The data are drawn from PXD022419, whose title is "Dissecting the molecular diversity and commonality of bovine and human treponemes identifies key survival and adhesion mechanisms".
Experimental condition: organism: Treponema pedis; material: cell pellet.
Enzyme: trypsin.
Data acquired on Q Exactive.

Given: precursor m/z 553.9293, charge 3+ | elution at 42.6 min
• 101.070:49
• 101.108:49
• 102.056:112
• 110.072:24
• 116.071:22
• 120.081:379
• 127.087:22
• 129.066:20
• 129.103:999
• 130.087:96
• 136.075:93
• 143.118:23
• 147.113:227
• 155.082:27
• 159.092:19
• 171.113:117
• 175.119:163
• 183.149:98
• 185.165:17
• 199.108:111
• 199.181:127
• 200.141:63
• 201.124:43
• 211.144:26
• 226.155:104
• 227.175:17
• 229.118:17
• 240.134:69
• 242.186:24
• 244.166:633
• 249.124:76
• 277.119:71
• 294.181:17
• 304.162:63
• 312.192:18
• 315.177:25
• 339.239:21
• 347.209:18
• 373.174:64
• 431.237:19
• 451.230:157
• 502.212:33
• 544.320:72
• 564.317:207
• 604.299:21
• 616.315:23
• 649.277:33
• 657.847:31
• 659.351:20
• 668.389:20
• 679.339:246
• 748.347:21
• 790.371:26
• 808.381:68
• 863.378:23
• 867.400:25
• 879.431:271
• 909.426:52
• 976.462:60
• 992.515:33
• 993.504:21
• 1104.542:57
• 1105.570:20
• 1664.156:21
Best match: AKFEQM[+15.9949]TEDLFER [0.99]
Modifications: oxidation on M6 | Elemental formula: C72H110N18O25S | Theoretical neutral mass: 1658.7610 Da | Cleavages seen: 10 of 12 | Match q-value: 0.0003 | From protein: Chaperone protein DnaK (dnaK, S6A8V5) | Position in protein: 297-309 | Precursor neutral mass: 1658.766 Da
Marked peaks:
- 175.119: y1
- 304.162: y2
- 451.230: y3
- 564.317: y4
- 679.339: y5
- 808.381: y6
- 909.426: y7
- 200.141: b2
- 347.209: b3
- 604.299: b5
- 790.371: y6-H2O
- 101.070: imm Q
- 101.108: imm K
- 102.056: imm E
- 120.081: imm F